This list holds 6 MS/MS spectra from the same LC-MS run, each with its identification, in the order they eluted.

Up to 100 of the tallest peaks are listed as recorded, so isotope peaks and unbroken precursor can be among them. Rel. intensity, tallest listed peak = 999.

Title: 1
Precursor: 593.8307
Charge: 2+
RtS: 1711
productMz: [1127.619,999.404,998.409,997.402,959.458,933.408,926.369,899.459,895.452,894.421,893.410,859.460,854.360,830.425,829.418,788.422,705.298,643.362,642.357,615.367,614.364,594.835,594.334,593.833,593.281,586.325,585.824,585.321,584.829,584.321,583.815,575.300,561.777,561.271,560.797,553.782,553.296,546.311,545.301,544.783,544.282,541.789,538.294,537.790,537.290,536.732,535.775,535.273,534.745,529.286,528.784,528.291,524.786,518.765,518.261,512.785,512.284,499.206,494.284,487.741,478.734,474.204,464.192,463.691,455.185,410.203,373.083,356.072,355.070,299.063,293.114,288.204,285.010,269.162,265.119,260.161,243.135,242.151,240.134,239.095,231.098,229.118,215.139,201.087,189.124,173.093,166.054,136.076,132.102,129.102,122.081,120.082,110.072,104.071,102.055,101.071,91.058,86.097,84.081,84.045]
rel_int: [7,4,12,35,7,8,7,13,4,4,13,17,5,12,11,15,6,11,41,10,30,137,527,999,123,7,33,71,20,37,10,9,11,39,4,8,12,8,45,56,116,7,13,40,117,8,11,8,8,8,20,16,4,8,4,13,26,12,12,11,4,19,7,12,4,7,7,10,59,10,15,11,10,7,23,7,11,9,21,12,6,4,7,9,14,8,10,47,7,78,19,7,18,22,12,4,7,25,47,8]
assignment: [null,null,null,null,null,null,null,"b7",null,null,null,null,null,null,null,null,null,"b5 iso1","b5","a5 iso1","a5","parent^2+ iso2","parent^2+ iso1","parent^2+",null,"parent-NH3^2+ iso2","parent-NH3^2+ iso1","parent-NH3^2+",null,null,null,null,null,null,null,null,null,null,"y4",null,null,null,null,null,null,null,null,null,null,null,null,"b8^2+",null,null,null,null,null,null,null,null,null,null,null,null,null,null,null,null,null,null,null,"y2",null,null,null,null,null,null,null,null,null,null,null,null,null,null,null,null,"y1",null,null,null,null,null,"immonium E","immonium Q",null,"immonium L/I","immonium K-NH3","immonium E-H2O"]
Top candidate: REKIDQERL 0.85; another sequence or form 0.15
Mods: none
Molecular formula: C49H87N17O17
Backbone bonds with an ion: 3 of 8
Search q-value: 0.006
Residues whose order the peaks leave open: R1-D5, Q6-E7

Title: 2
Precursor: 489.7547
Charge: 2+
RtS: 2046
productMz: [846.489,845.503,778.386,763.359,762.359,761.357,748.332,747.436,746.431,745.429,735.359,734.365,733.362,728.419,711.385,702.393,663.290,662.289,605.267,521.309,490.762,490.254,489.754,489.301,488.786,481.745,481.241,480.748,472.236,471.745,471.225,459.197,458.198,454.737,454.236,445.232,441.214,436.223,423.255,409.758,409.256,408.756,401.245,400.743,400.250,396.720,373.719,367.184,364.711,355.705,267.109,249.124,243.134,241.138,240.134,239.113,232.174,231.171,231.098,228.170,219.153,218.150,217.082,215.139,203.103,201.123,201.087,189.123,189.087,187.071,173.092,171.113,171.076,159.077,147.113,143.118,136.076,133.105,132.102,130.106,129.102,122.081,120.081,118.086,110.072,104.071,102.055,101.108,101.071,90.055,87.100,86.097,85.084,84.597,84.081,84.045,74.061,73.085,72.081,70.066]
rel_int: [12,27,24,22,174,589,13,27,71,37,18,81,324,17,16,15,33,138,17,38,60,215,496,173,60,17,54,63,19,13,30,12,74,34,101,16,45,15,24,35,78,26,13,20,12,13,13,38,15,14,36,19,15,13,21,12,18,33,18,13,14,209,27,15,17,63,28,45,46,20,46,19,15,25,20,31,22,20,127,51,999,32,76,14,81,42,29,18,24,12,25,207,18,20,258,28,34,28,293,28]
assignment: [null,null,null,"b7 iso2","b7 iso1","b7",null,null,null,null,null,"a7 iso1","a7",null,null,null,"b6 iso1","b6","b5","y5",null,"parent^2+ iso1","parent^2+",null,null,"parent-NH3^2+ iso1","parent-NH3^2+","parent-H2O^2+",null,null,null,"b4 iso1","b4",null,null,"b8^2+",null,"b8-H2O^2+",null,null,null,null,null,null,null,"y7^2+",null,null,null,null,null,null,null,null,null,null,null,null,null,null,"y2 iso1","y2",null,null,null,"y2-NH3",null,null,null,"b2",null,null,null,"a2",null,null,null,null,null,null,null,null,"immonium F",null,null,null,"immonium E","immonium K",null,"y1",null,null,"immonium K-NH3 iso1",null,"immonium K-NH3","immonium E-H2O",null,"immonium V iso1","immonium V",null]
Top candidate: GERDFGVKA 0.99
Mods: none
Molecular formula: C42H67N13O14
Backbone bonds with an ion: 6 of 8
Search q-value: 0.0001
Residues whose order the peaks leave open: G1-E2, R3-D4

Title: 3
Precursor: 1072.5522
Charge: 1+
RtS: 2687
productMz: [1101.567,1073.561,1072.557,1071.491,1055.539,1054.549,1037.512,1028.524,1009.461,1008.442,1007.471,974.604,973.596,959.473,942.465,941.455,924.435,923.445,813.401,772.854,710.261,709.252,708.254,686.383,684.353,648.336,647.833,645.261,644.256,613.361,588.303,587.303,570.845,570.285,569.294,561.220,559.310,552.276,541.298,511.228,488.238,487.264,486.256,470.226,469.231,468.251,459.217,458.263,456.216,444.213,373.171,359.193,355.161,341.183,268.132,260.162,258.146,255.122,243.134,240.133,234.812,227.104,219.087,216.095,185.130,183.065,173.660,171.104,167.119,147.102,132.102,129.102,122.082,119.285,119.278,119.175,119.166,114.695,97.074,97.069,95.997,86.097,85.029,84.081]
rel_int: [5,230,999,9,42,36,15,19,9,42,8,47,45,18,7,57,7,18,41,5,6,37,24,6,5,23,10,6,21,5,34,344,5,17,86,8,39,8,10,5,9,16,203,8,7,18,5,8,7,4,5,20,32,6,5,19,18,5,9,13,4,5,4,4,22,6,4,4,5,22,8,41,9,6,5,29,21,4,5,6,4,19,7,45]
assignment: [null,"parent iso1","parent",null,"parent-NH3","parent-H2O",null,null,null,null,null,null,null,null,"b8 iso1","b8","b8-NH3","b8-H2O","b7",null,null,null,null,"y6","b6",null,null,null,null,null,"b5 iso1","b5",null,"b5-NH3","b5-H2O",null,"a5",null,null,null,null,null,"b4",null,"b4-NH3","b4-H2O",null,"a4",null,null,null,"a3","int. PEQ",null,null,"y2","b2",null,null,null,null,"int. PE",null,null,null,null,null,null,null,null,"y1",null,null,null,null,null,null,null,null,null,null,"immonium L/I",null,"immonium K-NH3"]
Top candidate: KEEVTPEQL 0.99
Mods: none
Molecular formula: C46H77N11O18
Backbone bonds with an ion: 7 of 8
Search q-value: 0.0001
Residues whose order the peaks leave open: K1-E2

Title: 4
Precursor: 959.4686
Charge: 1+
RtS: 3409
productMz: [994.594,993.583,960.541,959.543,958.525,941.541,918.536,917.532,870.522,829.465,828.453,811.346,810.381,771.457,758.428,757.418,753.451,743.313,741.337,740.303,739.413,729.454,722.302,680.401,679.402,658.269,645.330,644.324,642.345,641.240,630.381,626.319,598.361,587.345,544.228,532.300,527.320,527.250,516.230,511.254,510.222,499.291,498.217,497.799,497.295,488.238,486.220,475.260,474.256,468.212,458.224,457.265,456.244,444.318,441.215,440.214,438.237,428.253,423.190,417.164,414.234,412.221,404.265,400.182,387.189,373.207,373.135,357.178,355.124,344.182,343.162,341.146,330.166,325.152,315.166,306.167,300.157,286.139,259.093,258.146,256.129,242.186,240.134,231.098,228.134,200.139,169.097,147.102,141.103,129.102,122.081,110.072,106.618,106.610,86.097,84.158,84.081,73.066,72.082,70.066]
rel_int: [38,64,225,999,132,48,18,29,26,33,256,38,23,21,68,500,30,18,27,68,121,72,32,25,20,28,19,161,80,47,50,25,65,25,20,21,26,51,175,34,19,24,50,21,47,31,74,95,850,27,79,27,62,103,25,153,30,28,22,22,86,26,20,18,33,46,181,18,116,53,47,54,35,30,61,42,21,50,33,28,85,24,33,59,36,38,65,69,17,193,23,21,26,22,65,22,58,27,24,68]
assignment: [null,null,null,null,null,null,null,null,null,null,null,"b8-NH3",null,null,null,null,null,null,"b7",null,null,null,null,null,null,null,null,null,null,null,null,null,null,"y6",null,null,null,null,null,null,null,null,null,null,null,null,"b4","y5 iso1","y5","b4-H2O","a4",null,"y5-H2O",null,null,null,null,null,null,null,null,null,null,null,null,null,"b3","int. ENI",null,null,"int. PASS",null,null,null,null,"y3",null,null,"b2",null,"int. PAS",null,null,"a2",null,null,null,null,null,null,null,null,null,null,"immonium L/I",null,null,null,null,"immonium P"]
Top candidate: EENIPASSL 0.99
Mods: none
Molecular formula: C40H66N10O17
Backbone bonds with an ion: 5 of 8
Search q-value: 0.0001
Residues whose order the peaks leave open: P5-A6, S8-L9
Probably co-isolated: TEVGEKIAL/1 at m/z 959.54, with 330.17 = b3, 387.19 = b4, 444.32 = y4, 516.23 = b5, 630.38 = y6, 644.32 = b6, 729.45 = y7

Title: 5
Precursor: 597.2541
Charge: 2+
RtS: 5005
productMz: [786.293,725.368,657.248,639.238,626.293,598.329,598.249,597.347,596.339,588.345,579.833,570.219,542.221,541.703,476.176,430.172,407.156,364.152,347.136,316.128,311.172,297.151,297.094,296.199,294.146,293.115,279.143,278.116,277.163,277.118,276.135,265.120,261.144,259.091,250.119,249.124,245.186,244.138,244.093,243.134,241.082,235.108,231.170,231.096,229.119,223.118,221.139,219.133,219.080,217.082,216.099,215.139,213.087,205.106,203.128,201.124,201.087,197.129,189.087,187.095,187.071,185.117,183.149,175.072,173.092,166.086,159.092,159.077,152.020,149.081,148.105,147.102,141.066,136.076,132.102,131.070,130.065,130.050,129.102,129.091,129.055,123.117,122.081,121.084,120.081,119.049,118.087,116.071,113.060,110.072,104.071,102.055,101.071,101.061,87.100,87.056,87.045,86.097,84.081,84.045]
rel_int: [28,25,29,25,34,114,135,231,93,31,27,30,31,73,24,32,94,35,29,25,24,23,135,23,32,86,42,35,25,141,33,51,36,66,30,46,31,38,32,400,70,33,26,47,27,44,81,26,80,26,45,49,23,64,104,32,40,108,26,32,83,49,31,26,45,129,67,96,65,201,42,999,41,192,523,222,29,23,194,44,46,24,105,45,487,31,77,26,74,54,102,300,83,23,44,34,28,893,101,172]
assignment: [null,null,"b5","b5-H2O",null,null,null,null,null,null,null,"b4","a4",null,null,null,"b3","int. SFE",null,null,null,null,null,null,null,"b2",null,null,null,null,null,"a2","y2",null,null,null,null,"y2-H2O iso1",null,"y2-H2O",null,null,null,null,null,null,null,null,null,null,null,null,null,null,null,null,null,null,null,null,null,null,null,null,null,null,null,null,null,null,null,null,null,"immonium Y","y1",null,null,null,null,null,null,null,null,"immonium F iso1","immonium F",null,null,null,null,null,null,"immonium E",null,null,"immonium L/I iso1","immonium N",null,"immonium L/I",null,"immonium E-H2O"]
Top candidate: YENYSFEEL 0.98
Mods: none
Molecular formula: C55H72N10O20
Backbone bonds with an ion: 6 of 8
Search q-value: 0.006
Residues whose order the peaks leave open: Y1-E2, F6-E7

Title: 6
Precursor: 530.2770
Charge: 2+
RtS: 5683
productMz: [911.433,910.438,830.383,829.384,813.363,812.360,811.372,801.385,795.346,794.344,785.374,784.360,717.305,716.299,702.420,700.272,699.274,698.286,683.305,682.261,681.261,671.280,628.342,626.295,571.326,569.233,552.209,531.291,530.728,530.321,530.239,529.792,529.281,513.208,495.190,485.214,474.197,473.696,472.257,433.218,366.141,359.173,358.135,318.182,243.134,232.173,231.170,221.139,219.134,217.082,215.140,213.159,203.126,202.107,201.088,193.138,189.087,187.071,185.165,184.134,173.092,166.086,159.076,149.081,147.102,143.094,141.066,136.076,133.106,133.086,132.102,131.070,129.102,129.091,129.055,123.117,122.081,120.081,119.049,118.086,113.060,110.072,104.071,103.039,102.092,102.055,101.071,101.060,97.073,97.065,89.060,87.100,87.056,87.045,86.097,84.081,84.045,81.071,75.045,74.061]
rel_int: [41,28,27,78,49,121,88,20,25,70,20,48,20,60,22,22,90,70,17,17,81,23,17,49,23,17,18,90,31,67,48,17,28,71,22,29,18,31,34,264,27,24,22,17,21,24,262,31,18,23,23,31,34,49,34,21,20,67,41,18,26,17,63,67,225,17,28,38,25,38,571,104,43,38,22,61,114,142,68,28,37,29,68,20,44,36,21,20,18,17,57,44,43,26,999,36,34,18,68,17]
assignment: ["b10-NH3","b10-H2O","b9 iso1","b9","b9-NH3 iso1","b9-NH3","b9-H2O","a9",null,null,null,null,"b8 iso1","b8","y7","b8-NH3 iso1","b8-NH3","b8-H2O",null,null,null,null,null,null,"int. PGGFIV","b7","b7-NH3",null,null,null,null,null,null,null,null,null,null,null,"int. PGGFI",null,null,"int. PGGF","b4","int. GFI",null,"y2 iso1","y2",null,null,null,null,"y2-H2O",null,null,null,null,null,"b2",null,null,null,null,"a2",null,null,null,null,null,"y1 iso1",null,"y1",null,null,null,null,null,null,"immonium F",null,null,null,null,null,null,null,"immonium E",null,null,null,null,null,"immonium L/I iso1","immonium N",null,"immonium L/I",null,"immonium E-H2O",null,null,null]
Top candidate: GENGPGGFIVL 0.99
Mods: none
Molecular formula: C48H74N12O15
Backbone bonds with an ion: 6 of 10
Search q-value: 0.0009
Residues whose order the peaks leave open: G1-E2, N3-G4, P5-G7

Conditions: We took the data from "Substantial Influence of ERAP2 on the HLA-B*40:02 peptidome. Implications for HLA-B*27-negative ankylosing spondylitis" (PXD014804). The sample is from Homo sapiens. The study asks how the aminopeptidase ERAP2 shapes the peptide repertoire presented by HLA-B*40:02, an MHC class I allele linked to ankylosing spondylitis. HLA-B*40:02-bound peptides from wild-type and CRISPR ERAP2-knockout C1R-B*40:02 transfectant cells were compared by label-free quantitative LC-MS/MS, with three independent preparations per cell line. Experimental condition: strain: HMy2.C1R transfected with HLA-B*40:02; material: B lymphoblastoid cells; extract: HLA class I-bound peptides (W6/32 immunoaffinity, acid elution). The analysis was done without digesting the sample with a protease. Measured on Q Exactive (HCD).